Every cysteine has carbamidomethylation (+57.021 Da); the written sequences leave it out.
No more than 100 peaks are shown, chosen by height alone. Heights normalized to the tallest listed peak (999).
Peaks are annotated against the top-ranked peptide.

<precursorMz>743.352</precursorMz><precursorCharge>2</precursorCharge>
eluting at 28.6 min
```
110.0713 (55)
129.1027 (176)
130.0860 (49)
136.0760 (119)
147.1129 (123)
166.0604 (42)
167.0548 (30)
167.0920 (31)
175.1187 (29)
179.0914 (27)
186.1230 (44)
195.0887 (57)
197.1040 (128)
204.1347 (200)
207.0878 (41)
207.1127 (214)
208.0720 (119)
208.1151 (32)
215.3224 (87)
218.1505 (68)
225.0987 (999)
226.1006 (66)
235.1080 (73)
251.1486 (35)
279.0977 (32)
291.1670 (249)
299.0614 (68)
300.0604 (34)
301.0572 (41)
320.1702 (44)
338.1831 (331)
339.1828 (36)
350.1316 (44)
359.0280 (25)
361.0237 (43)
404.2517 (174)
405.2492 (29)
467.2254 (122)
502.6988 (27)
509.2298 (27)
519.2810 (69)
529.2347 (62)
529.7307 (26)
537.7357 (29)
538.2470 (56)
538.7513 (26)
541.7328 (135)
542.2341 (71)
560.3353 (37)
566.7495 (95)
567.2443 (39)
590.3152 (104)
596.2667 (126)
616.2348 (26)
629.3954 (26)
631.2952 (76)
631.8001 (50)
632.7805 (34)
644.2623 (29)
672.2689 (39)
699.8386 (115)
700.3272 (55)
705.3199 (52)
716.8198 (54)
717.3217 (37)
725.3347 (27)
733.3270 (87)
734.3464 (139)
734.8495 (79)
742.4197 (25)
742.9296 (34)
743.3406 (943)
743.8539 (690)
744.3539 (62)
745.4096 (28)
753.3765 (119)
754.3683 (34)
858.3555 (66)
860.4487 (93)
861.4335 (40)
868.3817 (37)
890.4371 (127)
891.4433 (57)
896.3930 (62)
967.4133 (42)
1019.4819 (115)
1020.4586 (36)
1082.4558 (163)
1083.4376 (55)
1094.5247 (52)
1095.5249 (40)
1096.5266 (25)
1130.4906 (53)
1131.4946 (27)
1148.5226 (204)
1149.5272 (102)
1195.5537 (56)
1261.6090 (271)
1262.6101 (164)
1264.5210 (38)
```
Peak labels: 110.0713 is imm H; 129.1027 is y1-H2O+; 130.0860 is y1-NH3+; 136.0760 is imm Y; 147.1129 is y1+; 186.1230 is y2-H2O+; 197.1040 is a2+; 204.1347 is y2+; 207.0878 is b2-H2O+; 207.1127 is internal-YA-CO; 208.1151 is internal-YA-CO M+1; 225.0987 is b2+; 226.1006 is b2+ M+1; 235.1080 is internal-YA; 251.1486 is internal-HL; 291.1670 is y3+; 320.1702 is b3-H2O+; 338.1831 is b3+; 339.1828 is b3+ M+1; 404.2517 is y4+; 467.2254 is b4+; 519.2810 is y5+; 541.7328 is b9++; 542.2341 is b9++ M+1; 590.3152 is y6+; 596.2667 is b5+; 632.7805 is b11-H2O++; 699.8386 is y12++; 733.3270 is b6+; 734.3464 is precursor-H2O++; 734.8495 is precursor-H2O++ M+1; 753.3765 is y7+; 890.4371 is y8+; 891.4433 is y8+ M+1; 896.3930 is b7+; 1019.4819 is y9+; 1082.4558 is b9+; 1148.5226 is y10+; 1149.5272 is y10+ M+1; 1261.6090 is y11+; 1262.6101 is y11+ M+1
First choice: SHLEEHYADLSGK
Conf.: very high
Formula: C64H96N18O23
Theoretical neutral mass: 1484.6896 Da
Matched intensity: 57%
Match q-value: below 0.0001
Protein: nucleoside-diphosphate kinase (Esi_0039_0135, D7G016)
Protein's organism: Ectocarpus siliculosus
Order not shown by the fragments: none

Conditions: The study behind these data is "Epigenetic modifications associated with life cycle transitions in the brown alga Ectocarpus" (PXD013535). Derived from Ectocarpus siliculosus. Sample details: strain: Ec32; material: histones from isolated nuclei; extract: acid-extracted histones, SDS-PAGE gel band, protease digest. Proteins were cut into peptides with trypsin. Data were collected with HCD fragmentation on Q Exactive HF-X.